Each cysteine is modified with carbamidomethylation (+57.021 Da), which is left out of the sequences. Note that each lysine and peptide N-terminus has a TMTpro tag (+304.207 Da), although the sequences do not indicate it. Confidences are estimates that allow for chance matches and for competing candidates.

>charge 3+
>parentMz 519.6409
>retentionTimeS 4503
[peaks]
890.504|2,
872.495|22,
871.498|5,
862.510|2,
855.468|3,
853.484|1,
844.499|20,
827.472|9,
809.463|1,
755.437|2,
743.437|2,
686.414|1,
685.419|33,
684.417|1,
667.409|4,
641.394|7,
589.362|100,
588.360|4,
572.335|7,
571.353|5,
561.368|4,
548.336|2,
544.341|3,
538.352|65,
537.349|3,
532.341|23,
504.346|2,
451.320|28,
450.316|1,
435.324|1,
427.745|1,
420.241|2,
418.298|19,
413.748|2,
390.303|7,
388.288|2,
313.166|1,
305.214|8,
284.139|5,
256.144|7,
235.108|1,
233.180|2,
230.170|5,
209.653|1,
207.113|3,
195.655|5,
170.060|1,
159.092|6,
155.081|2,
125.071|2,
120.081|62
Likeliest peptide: INGPWFSK
Confidence: near certain, 99%
Molecular formula: C62[13C]14H115N13[15N]4O17 | Mass error: +0.0 ppm | Explained intensity: 87% | Bond coverage: 7 of 7 | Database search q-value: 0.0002 | Source protein: cGMP-dependent 3',5'-cyclic phosphodiesterase (Pde2a, Q01062) | Neutral mass: 1555.901 Da
Peak identities:
  451.320 y1
  538.352 y2
  685.419 y3
  871.498 y4
  418.298 b1
  532.341 b2
  589.362 b3
  686.414 b4
  872.495 b5
  667.409 y3-H2O
  853.484 y4-H2O
  571.353 b3-H2O
  572.335 b3-NH3
  855.468 b5-NH3
  390.303 a1
  504.346 a2
  561.368 a3
  844.499 a5
  155.081 int GP
  207.113 int FS-CO
  235.108 int FS
  256.144 int PW-CO
  284.139 int PW
  120.081 Imm-F
  159.092 Imm-W
  305.214 intact tag

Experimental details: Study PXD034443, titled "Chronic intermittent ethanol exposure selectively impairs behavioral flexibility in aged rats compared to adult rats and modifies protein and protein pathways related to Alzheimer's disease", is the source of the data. Organism of origin: Rattus norvegicus. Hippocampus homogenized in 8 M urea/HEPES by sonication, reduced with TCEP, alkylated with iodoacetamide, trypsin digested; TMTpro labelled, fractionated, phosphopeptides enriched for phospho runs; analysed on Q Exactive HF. Digestion: trypsin. The instrument used was Q Exactive HF.